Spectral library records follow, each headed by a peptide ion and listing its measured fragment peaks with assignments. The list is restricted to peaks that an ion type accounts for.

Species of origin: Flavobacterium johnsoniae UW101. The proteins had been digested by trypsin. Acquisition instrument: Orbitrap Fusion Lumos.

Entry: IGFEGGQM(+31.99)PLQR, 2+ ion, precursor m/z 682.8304
(120.0798, 0.728) imm. F
(171.1117, 0.127) b2
(175.1178, 0.255) y1
(177.1011, 0.144) GF-CO internal
(205.0954, 0.095) GF internal
(243.1090, 0.046) GGQ internal
(249.1223, 0.183) FE-CO internal
(277.1166, 0.100) FE internal
(303.1758, 0.050) y2
(334.1387, 0.049) GFE internal
(416.2572, 0.058) y3
(496.2855, 0.085) y4-NH3
(513.3121, 0.308) y4
(676.3430, 0.224) y5
(804.3949, 0.102) y6
(861.4174, 0.220) y7
(918.4402, 1.000) y8
(1029.4744, 0.082) y9-H2O
(1047.4829, 0.439) y9
(1194.5510, 0.063) y10
(1251.5737, 0.180) y11
Certainty: 0.90